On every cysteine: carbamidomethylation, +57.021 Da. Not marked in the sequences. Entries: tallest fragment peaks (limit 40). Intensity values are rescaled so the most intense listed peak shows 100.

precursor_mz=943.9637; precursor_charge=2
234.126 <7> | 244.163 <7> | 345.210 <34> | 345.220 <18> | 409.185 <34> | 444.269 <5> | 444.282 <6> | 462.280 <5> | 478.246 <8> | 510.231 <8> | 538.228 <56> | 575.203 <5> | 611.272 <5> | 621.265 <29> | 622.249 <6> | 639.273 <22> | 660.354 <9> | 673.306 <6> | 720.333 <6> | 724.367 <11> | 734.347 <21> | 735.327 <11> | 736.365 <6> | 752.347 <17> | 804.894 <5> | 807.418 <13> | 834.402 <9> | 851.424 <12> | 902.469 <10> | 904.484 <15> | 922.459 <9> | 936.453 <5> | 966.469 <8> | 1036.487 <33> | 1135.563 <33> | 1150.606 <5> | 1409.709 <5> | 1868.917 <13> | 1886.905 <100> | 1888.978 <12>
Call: NFFETLVDNFSEVTPK
Reliability: secure, 99%
Formula: C87H127N19O28
Theoretical neutral mass: 1885.9098 Da
Mass error: +1.6 ppm
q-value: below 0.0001
Protein match: Sorting nexin MVP1 (MVP1, P40959)
Residues: 318-333
Residues whose order the peaks leave open: N1-F3, S11-E12, P15-K16
Identified fragments: 244.163 (y2), 345.210 (y3), 444.282 (y4), 660.354 (y6), 807.418 (y7), 1036.487 (y9), 1135.563 (y10), 409.185 (b3), 538.228 (b4), 639.273 (b5), 752.347 (b6), 851.424 (b7), 966.469 (b8), 510.231 (y9-NH3^2), 804.894 (y14-NH3^2), 621.265 (b5-H2O), 622.249 (b5-NH3), 734.347 (b6-H2O), 735.327 (b6-NH3), 834.402 (b7-NH3), 234.126 (a2), 724.367 (a6), 1886.905 (precursor)

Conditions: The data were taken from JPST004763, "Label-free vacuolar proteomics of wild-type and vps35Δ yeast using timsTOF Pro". The sample under study is from Saccharomyces cerevisiae. Sample conditions: strain: BY4741; material: isolated vacuoles; genotype: vps35 deletion; time: stationary phase. For digestion, trypsin was used. Measurements were performed with timsTOF Pro as the instrument.